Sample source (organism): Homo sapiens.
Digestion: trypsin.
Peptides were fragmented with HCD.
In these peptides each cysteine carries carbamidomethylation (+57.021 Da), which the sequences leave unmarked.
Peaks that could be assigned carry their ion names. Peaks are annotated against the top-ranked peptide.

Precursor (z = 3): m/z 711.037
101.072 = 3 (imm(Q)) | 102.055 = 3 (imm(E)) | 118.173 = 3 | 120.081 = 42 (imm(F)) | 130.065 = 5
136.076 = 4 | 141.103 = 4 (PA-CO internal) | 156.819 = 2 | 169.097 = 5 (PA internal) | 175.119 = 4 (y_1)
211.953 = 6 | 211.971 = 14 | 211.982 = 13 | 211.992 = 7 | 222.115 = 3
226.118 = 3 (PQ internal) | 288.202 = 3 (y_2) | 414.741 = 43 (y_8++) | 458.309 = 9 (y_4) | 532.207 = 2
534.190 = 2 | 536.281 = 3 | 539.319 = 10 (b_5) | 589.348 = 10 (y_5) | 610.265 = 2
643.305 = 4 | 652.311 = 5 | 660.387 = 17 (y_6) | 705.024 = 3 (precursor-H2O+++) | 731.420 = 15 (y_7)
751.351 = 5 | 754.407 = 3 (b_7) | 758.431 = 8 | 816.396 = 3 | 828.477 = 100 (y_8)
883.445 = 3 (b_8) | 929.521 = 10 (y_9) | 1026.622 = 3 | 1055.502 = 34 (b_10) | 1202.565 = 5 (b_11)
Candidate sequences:
1. LPQSLSQEGDFTPAAMGLLR (0.99)
Mods: none; Theoretical neutral mass: 2130.0779 Da; Intensity explained: 78%; Protein: Zinc finger protein 16 (ZNF16, P17020); Neutral mass: 2130.089 Da; Stretches of unproven order: L1-L5, S6-Q7, G9-D10, G17-L18